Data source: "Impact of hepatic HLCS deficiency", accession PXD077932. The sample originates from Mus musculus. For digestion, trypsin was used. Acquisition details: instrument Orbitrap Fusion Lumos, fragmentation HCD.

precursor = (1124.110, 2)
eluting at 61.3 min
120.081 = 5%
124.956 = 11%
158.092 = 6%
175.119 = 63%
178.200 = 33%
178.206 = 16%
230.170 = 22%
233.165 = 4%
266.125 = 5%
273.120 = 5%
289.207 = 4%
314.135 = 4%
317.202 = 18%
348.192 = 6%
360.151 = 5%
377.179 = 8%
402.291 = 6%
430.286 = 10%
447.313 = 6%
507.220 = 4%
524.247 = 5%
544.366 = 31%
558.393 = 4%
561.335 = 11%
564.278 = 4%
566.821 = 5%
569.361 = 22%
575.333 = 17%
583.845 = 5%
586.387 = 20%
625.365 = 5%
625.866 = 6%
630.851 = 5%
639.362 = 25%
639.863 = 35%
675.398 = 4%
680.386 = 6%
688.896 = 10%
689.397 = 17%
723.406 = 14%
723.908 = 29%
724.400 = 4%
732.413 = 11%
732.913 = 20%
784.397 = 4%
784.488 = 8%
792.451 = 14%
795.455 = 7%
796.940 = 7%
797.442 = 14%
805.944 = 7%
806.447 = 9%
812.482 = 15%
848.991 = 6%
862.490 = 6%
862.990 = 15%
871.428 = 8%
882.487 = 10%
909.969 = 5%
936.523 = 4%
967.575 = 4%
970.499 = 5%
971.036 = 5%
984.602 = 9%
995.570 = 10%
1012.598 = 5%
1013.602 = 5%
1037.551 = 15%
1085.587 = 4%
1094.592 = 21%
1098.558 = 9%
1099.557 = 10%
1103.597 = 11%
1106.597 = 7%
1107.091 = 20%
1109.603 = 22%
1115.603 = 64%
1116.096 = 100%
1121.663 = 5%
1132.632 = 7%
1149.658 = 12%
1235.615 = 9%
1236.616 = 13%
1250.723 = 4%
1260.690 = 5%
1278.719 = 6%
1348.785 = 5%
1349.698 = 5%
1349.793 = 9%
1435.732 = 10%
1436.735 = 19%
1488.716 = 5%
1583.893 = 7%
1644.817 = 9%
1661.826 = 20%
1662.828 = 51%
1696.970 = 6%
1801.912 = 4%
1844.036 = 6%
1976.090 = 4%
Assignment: (+229.16)-SLRPESLHQVSFLFSDR [near certain]
Modifications: a TMT 6/10/11-plex tag on the N-terminus
Formula: C98[13C]4H160N27[15N]O29
Monoisotopic mass: 2246.2011 Da
Matched intensity: 60%
Bond coverage: 13 of 16
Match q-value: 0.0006
Observed mass: 2246.205 Da
Residues whose order the peaks leave open: P4-E5, S6-L7, S15-D16
Assignments:
1116.096: parent-NH3++ M+1
1115.603: parent-NH3++
175.119: y_1+
639.863: b_9++ M+1
639.362: b_9++
230.170: tag ion
569.361: b_3-NH3+
586.387: b_3+
732.913: b_11++ M+1
1661.826: y_14+
317.202: b_1+
575.333: b_8++
812.482: b_5+
723.406: b_11-H2O++
1236.616: y_10+ M+1
1149.658: b_8+
732.413: b_11++
430.286: b_2+
1435.732: y_12+
1099.557: y_9+ M+1
882.487: b_6-NH3+
995.570: b_7-NH3+
688.896: b_10++
984.602: a_7+
1098.558: y_9+
806.447: b_12++ M+1
1235.615: y_10+
784.488: a_5+
377.179: y_3+
871.428: y_7+
805.944: b_12++
795.455: b_5-NH3+
1132.632: b_8-NH3+
796.940: b_12-H2O++
680.386: b_10-NH3++
348.192: SFL internal
158.092: y_1-NH3+
402.291: a_2+
862.490: b_13++
1013.602: b_7+ M+1
266.125: HQ internal
566.821: b_8-NH3++
630.851: b_9-NH3++
120.081: immonium F
273.120: y_2-NH3+
1121.663: a_8+
970.499: y_8+
1012.598: b_7+
1260.690: b_9-NH3+
524.247: y_4+
360.151: y_3-NH3+
507.220: y_4-NH3+
564.278: PESLH internal
558.393: a_3+
289.207: a_1+
784.397: y_6+
314.135: PES internal